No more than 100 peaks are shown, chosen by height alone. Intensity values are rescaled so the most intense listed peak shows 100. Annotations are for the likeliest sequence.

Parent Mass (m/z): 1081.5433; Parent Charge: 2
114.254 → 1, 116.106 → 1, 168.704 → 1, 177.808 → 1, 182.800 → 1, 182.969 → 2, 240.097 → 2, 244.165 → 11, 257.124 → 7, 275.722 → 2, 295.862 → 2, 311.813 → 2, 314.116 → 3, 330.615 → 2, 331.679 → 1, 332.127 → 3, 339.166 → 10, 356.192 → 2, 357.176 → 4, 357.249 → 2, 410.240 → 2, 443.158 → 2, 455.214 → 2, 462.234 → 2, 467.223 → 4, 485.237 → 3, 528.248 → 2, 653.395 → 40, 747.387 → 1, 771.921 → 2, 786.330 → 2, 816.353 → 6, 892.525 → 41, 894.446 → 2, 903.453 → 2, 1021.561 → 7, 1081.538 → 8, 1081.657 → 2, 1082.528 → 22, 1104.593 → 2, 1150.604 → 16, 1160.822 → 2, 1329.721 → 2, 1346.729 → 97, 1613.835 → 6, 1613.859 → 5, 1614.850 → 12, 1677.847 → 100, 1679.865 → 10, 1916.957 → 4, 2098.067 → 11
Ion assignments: 244.17: y2 +PK, 357.25: y3 +L, 653.40: y6 +PAQ, 892.53: y9 +PAA, 1021.56: y10 +E, 1150.60: y11 +E, 1346.73: y13 +PV, 747.39: y14(2+) +M(ox), 1677.85: y16 +PS, 903.45: y17(2+) +Q, 357.18: b3 +EVQ, 485.24: b4 +Q, 816.35: b7 +PSM(ox), 1613.86: y16-CH4SO, 894.45: y17-H2O(2+), 1916.96: y18-NH3, 339.17: b3-H2O, 467.22: b4-H2O, 1081.54: precursor(2+), 257.12: int. QQ, 314.12: int. PSM(ox)-H2O, 332.13: int. PSM(ox), 356.19: int. VQQ, 410.24: int. PAQL, 455.21: int. PVEE, 528.25: int. PSM(ox)PV
First choice: EVQQPSM(ox)PVEEPAAPAQLPK
Assignment confidence: 99%
Mods: oxidation on M7
Elemental formula: C94H152N24O32S
Intensity explained: 81%
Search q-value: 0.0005
Source protein: Hematopoietic lineage cell-specific protein (Hcls1, P49710)
Residues: 277-296
Taxon: Mus musculus
Residues whose order the peaks leave open: E1-Q3, P5-S6, P8-V9, P12-A14, P15-Q17, P19-K20

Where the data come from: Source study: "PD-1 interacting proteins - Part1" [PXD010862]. Taxon: Mus musculus. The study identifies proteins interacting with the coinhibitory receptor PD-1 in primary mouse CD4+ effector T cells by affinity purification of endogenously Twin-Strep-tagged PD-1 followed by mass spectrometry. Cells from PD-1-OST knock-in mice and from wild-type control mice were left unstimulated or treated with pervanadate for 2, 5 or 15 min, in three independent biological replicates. The sample: material: CD4+ effector T cells; extract: Strep-Tactin affinity purification of PD-1 complexes. The proteins underwent trypsin digestion. The mass spectrometer was Orbitrap Fusion Lumos. Charge deconvolution was applied to those fragments whose charge was readable.